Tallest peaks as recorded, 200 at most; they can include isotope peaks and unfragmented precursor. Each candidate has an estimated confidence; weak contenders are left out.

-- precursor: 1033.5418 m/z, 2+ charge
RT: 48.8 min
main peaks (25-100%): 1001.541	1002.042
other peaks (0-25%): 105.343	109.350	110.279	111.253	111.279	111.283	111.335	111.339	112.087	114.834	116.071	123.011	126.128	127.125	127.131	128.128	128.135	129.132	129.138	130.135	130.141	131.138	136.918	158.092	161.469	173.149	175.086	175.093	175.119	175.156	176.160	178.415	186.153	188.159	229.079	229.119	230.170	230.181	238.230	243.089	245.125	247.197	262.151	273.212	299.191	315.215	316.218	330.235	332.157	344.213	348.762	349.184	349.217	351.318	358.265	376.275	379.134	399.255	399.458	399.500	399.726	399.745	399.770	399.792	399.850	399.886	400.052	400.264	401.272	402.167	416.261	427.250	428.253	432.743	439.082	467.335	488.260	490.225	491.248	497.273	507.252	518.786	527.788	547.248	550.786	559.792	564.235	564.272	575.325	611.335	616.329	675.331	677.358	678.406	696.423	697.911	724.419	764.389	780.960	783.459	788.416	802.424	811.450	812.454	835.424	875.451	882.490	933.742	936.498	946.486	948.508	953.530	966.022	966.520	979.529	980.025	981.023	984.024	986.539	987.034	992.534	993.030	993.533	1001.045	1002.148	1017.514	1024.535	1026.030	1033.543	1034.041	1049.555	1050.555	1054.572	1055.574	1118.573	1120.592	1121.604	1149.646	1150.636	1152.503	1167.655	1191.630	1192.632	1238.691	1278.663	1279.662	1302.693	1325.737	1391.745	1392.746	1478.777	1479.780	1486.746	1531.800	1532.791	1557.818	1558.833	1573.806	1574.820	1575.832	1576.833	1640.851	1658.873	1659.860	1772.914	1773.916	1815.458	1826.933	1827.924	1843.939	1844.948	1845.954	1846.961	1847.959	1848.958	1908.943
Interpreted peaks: 175.119 y1, 262.151 y2, 349.184 y3, 507.252 y5, 564.272 y6, 677.358 y7, 764.389 y8, 835.424 y9, 948.508 y10, 1049.555 y11, 1120.592 y12, 1191.630 y13, 1278.663 y14, 1391.745 y15, 1478.777 y16, 1575.832 y17, 344.213 b1, 491.248 b2, 675.331 b4, 788.416 b5, 875.451 b6, 946.486 b7, 1017.514 b8, 1118.573 b9, 1302.693 b11, 158.092 y1-NH3, 245.125 y2-NH3, 332.157 y3-NH3, 490.225 y5-NH3, 547.248 y6-NH3, 1557.818 y17-H2O, 1658.873 y18-CH4SO, 427.250 b2-CH4SO, 611.335 b4-CH4SO, 724.419 b5-CH4SO, 811.450 b6-CH4SO, 882.490 b7-CH4SO, 1054.572 b9-CH4SO, 1167.655 b10-CH4SO, 1238.691 b11-CH4SO, 316.218 a1, 1001.541 precursor-CH4SO^2+, 1024.535 precursor-H2O^2+, 1033.543 precursor^2+, 112.087 imm(R-NH3), 230.170 whole tag, 126.128 reporter ion, 127.125 reporter ion, 127.131 reporter ion, 128.128 reporter ion, 128.135 reporter ion, 129.132 reporter ion, 129.138 reporter ion, 130.135 reporter ion, 130.141 reporter ion, 131.138 reporter ion, 428.253 b2-CH4SO 13C, 812.454 b6-CH4SO 13C, 1002.042 precursor-CH4SO^2+ 13C, 1034.041 precursor^2+ 13C, 1050.555 y11 13C, 1055.574 b9-CH4SO 13C, 1121.604 y12 13C, 1192.632 y13 13C, 1279.662 y14 13C, 1392.746 y15 13C, 1479.780 y16 13C, 1558.833 y17-H2O 13C, 1576.833 y17 13C
Peptide: (tmt)-NM(ox)PSLSAATLASLGGTSSR
Assignment confidence: 99%
Modifications: a TMT 6/10/11-plex tag on the N-terminus and oxidation on M2; Monoisotopic mass: 2065.0677 Da; Bond coverage: 17 of 18; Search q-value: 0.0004; Neutral mass: 2065.069 Da

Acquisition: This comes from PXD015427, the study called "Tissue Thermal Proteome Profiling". The biological material was derived from Rattus norvegicus. Thermal proteome profiling is applied to tissues from animals dosed with the histone deacetylase inhibitor panobinostat, and to whole blood, to map proteome-wide thermal stability and organ-specific target and off-target engagement. Samples heated across a temperature range are multiplexed with TMT10 labels, so each run holds several temperature points. Protein cleavage by trypsin. Acquired on Q Exactive with HCD.